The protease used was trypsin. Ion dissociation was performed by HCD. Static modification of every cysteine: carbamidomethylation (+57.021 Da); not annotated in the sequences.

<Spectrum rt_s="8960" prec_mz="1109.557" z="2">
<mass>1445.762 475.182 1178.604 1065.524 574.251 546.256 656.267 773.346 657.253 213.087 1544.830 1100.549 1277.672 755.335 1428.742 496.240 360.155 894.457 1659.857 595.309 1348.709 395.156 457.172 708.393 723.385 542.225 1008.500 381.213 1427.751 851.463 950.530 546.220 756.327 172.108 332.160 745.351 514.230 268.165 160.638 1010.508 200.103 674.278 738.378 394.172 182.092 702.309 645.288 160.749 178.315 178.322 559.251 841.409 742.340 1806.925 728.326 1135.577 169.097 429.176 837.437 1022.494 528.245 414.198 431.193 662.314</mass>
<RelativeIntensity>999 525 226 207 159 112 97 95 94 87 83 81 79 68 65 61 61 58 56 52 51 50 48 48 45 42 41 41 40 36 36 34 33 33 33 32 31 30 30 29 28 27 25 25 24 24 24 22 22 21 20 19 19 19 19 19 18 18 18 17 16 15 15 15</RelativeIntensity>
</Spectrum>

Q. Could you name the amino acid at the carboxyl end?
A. Lysine (K).

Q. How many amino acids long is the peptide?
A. 21 residues.

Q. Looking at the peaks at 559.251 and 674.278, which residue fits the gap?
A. The interval measures 115.027 and matches aspartate (D), residue mass 115.027.

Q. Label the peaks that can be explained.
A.
169.10 internal AP
172.11 a2
182.09 b2-H2O
200.10 b2
213.09 internal PD
268.17 internal VPA
360.16 internal PDF
381.21 y3
394.17 b4-H2O
395.16 b4-NH3
414.20 internal NGEI
431.19 internal APDF
475.18 internal PDFD
496.24 y4
542.23 b5-NH3
559.25 b5
574.25 internal PDFDV
595.31 y5
656.27 b6-H2O
657.25 b6-NH3
674.28 b6
708.39 y6
723.39 y14^2+
745.35 a7
755.34 b7-H2O
756.33 b7-NH3
773.35 b7
837.44 y7
894.46 y8
1008.50 y9
1022.49 b10-H2O
1065.52 y10
1100.55 precursor-H2O^2+
1135.58 b11-H2O
1178.60 y11
1277.67 y12
1348.71 y13
1427.75 y14-H2O
1428.74 y14-NH3
1445.76 y14
1544.83 y15
1659.86 y16
1806.93 y17

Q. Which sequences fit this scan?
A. QAPDFDVPAVLGNGEIVDSFK (confident, 99%)

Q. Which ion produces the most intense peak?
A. The identity of the m/z 1445.762 peak is y14: the last 14 residues (PAVLGNGEIVDSFK), charge 1+.